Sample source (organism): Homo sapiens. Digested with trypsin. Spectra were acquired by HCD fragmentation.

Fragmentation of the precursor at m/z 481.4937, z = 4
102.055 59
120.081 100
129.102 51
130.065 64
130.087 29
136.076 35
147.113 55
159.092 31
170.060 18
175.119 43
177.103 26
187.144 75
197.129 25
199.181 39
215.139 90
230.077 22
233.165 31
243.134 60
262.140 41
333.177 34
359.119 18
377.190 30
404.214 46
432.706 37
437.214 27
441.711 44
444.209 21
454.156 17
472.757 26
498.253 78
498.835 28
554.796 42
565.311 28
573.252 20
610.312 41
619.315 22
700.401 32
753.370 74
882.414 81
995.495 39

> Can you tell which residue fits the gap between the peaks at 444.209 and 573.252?
Observed difference: 129.043. Matching residue: glutamate (E). Residue mass: 129.043.

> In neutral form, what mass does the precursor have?
1921.946 Da [(m/z − 1.00728) × 4].

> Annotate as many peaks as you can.
- y1 +R, 175.119
- y3 +FD, 437.214
- y4 +K, 565.311
- y6 +GM, 753.370
- y6²⁺, 377.190
- y7 +E, 882.414
- y7²⁺, 441.711
- y8 +I, 995.495
- y8²⁺, 498.253
- y9²⁺ +I, 554.796
- y10²⁺ +E, 619.315
- b2 +TL, 215.139
- b4 +ND, 444.209
- b5 +E, 573.252
- y7-H2O²⁺, 432.706
- y10-H2O²⁺, 610.312
- b2-H2O, 197.129
- a2, 187.144
- int. ND, 230.077
- int. EL, 243.134
- int. NDE, 359.119
- imm. E, 102.055
- imm. F, 120.081

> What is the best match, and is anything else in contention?
  TLNDELEIIEGMKFDR: 0.99

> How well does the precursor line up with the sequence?
Computed m/z 481.4937, giving +0.1 ppm error.

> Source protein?
60 kDa heat shock protein, mitochondrial (HSPD1, P10809), residues 206 to 221.

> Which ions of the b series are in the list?
b2, b4 and b5.